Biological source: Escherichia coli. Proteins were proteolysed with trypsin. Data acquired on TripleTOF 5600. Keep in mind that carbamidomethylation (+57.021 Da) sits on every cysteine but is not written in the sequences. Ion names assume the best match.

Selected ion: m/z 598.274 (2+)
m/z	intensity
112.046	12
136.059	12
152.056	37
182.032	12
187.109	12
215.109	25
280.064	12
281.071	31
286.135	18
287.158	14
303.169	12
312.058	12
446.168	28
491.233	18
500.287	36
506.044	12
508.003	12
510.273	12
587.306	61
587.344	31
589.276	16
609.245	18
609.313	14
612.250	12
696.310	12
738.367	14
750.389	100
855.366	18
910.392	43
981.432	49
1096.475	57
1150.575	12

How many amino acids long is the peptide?
It has 10 residues.

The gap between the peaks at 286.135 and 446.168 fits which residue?
The distance between the peaks is 160.033, which fits the residue mass of cysteine (C) with carbamidomethylation, 160.031.

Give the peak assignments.
500.287 = y4, 587.306 = y5 +S, 750.389 = y6 +Y, 910.392 = y7 +C, 981.432 = y8 +A, 491.233 = y8++, 1096.475 = y9 +D, 286.135 = b3 +VDA, 446.168 = b4 +C, 609.245 = b5 +Y, 187.109 = a2, 589.276 = p-H2O++

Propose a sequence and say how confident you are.
1. VDACYSPVER	99%